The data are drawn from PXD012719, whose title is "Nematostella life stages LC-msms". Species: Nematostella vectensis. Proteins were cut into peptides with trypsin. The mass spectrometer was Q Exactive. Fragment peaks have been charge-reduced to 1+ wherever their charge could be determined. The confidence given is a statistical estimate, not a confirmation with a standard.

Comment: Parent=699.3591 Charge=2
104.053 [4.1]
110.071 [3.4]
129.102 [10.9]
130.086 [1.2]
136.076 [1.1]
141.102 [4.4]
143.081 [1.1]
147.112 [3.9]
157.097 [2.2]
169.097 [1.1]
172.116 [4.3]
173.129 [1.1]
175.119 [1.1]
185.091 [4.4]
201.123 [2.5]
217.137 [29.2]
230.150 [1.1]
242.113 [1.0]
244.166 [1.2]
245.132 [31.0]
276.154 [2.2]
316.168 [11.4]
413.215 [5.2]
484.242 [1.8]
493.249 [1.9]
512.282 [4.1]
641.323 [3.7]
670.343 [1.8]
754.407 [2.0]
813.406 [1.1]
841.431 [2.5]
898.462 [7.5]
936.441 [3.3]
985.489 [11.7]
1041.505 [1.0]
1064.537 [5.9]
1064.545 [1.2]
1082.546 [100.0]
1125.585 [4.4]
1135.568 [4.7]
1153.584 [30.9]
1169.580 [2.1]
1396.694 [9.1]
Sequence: MLAPSGSLEVHEK
Confidence in the match: 99%
Other candidates: none
Mods: none
Elemental formula: C60H100N16O20S
Monoisotopic mass: 1396.7021 Da
Error: +1.1 ppm
Share of listed intensity explained: 90%
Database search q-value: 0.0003
From protein: Phosphatidylinositol transfer protein N-terminal domain-containing protein (NEMVEDRAFT_v1g183595, A7RZ09)
Location: 84-96
Stretches of unproven order: M1-L2
Fragment ions: 104.053 immonium M | 110.071 immonium H | 129.102 y1-H2O | 130.086 y1-NH3 | 141.102 int(AP-CO) | 147.112 y1 | 157.097 int(PS-CO) | 169.097 int(AP) | 173.129 int(SL-CO) | 185.091 int(PS) | 201.123 int(SL) | 217.137 a2 | 242.113 int(PSG) | 245.132 b2 | 276.154 y2 | 316.168 b3 | 413.215 b4 | 484.242 y9-H2O^2 | 493.249 y9^2 | 512.282 y4 | 641.323 y5 | 754.407 y6 | 841.431 y7 | 898.462 y8 | 985.489 b10 | 1064.537 y10-H2O | 1082.546 y10 | 1135.568 y11-H2O | 1153.584 y11